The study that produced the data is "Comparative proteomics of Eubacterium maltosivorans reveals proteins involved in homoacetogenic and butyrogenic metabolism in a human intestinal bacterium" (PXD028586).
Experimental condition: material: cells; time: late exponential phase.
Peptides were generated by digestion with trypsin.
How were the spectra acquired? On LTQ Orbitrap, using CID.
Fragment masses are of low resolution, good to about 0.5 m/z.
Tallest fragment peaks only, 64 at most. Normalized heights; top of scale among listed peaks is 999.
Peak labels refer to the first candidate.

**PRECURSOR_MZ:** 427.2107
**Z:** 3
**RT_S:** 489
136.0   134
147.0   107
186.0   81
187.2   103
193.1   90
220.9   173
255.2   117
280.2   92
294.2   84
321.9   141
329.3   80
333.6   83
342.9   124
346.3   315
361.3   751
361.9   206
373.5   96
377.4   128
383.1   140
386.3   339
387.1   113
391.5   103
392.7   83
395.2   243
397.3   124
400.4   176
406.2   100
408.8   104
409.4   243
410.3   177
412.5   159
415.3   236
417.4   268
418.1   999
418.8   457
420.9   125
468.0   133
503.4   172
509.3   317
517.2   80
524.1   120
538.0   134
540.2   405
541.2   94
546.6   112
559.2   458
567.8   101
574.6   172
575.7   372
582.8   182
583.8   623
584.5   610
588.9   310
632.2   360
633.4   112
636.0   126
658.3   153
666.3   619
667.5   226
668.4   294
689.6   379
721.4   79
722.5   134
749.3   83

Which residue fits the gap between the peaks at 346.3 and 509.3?
Gap of 163.0 observed, consistent with residue mass 163.1 for tyrosine (Y).

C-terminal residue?
Lysine, K.

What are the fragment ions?
  361.3 y6(2+)
  583.8 y10(2+)
  559.2 b5
  418.8 y7(2+)
  540.2 y9(2+)
  386.3 b7(2+)
  509.3 y4
  346.3 y3
  503.4 b9(2+)
  136.0 imm(Y)
  468.0 b8(2+)
  147.0 y1
  280.2 b5(2+)
  721.4 y6

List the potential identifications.
LSKDDPDYAQK
How sure: 0.99

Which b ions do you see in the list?
b5, b7, b8 and b9.

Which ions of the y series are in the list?
y1, y3, y4, y6, y7, y9 and y10.